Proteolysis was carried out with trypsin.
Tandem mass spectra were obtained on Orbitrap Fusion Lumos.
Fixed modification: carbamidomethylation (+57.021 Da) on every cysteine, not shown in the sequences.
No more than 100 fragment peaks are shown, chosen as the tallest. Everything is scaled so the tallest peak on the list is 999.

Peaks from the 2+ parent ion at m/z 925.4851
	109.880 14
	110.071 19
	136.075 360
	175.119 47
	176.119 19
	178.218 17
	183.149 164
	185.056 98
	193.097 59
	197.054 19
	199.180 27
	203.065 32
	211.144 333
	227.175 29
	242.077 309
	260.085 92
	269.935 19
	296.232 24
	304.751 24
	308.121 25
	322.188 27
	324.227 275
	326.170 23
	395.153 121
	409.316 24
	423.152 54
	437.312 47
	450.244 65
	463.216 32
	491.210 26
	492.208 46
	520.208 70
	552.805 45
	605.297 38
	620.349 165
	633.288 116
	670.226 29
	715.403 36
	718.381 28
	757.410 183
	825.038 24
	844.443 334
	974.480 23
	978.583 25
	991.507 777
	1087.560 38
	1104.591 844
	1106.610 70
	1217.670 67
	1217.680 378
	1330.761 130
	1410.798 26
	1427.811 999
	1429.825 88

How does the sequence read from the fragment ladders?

Given a precursor m/z of 925.4851 and a charge of 2+, the neutral mass equals 1848.956 Da.

The y series is read from the C-terminus and starts from water plus a proton (19.018):
y1 175.119: +156.101 = R
y2 322.188: +147.069 = F
y ion 450.244: +128.056 = a mass that would fit Q, or A + G
y ion 620.349: +170.105 = a mass that would fit A + V, or G + L/I
y ion 757.410: +137.061 = H
y ion 844.443: +87.033 = S
y ion 991.507: +147.064 = F
y ion 1104.591: +113.084 = L/I
y ion 1217.680: +113.089 = L/I
y ion 1330.761: +113.081 = L/I
y ion 1427.811: +97.050 = P
Subtracting the last y ion from MH+: 422.15 = a gap of unknown composition

b series, N-terminal residue first, counted from a proton (1.007):
b2 203.065: +202.058 = a mass that would fit A + M, or D + S
b3 260.085: +57.020 = G
b4 423.152: +163.067 = Y
b5 520.208: +97.056 = P
b6 633.288: +113.080 = L/I

From these steps alone: [gap 202.058]GYPLLLFSH[gap 170.105][gap 128.056]FR. L = Leu or Ile.

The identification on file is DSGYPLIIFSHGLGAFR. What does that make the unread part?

DS weighs 202.059, for the gap of 202.058.
GL weighs 170.106, for the gap of 170.105.
GA weighs 128.059, for the gap of 128.056.
The whole peptide comes to 1848.952 Da, against 1848.956 measured.

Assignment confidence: 99%
Identified fragments:
- 1427.811: y13
- 1104.591: y10
- 991.507: y9
- 1217.680: y11
- 136.075: immonium Y
- 844.443: y8
- 211.144: int(PL)
- 242.077: b3-H2O
- 324.227: int(PLI)
- 757.410: y7
- 620.349: y6
- 183.149: int(PL-CO)
- 1330.761: y12
- 395.153: a4
- 633.288: b6
- 185.056: b2-H2O
- 260.085: b3
- 520.208: b5
- 450.244: y4
- 423.152: b4
- 175.119: y1
- 437.312: int(PLII)
- 492.208: a5
- 552.805: y10 2+
- 1087.560: y10-NH3
- 203.065: b2
- 227.175: int(LI)
- 199.180: int(LI-CO)
- 322.188: y2
- 1410.798: y13-NH3
- 308.121: int(SGY)
- 974.480: y9-NH3
- 110.071: immonium H